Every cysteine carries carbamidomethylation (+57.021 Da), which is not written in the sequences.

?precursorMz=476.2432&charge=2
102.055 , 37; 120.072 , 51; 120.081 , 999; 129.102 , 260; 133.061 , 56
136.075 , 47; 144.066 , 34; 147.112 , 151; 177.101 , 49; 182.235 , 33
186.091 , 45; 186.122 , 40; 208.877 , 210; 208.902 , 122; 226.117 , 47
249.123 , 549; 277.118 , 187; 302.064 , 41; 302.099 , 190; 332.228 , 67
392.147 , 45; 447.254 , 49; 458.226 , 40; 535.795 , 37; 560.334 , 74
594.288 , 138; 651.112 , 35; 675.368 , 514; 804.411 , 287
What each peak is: 120.08 immonium F, 249.12 a2, 675.37 y6, 804.41 y7, 129.10 y1-H2O, 277.12 b2, 147.11 y1, 560.33 y5, 332.23 y3, 447.25 y4, 392.15 b3, 186.12 internal GK, 102.06 immonium E
Interpretation: FEDLDGKK
Reliability: 99%
Elemental formula: C42H66N10O15
Backbone bonds with an ion: 6 of 7
Observed mass: 950.472 Da

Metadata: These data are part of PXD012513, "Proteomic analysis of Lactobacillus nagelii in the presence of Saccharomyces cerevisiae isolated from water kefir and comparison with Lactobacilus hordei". The sample: organism: Liquorilactobacillus hordei; strain: TMW 1.1822; material: whole culture cells; treatment: none (single culture); time: 10 hour; medium: water kefir medium. Proteins were cut into peptides with trypsin. Instrument used: Q Exactive HF. Fragmentation used: HCD.